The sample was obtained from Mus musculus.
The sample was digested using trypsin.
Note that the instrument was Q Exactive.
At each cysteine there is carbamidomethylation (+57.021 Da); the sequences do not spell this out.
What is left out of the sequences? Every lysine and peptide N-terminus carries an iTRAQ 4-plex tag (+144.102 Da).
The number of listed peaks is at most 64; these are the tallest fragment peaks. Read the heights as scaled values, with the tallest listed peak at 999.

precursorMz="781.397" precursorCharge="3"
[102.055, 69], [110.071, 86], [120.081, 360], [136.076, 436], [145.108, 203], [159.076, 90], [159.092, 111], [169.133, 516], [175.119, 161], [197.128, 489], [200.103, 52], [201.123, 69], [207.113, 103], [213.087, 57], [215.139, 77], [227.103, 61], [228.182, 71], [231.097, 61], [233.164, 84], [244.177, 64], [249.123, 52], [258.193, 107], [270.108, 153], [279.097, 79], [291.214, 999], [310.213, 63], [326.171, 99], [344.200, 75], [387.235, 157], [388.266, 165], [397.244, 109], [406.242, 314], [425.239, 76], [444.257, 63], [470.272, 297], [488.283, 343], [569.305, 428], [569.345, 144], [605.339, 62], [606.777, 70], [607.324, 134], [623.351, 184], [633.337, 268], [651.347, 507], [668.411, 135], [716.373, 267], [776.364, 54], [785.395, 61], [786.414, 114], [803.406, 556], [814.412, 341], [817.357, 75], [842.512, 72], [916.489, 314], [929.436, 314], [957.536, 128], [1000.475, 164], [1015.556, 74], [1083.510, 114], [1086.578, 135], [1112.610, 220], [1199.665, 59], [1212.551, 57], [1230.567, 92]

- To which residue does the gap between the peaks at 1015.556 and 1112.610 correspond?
  Between the peaks lies a gap of 97.054, matching proline (P), for which the residue mass is 97.053.

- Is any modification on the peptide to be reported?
  Yes, the peptide is modified: deamidation on N6.

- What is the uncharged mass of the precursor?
  A neutral mass of 2341.169 Da follows from (m/z − 1.00728) × 3.

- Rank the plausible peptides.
  LETYYN(+0.98)ATEPVISFYDK
Confidence: secure, 99%

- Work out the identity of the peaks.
  291.214: y(1); 803.406: y(5); 169.133: internal-PV-28; 651.347: b(4); 197.128: internal-PV; 136.076: immonium Y; 569.305: y(3); 120.081: immonium F; 488.283: b(3); 814.412: b(5); 929.436: b(6); 406.242: y(2); 916.489: y(6); 470.272: b(3)-18; 633.337: b(4)-18; 716.373: y(4); 1112.610: y(8); 145.108: intact tag; 623.351: a(4); 1000.475: b(7); 387.235: b(2); 1083.510: b(8)-18; 786.414: a(5); 397.244: internal-PVIS; 258.193: b(1); 326.171: internal-EPV; 1230.567: b(9); 279.097: internal-YN(+0.98); 1015.556: y(7); 102.055: immonium E; 201.123: internal-IS; 310.213: internal-PVI; 231.097: internal-ET; 785.395: y(5)-18; 227.103: internal-EP; 1212.551: b(9)-18; 213.087: internal-ET-18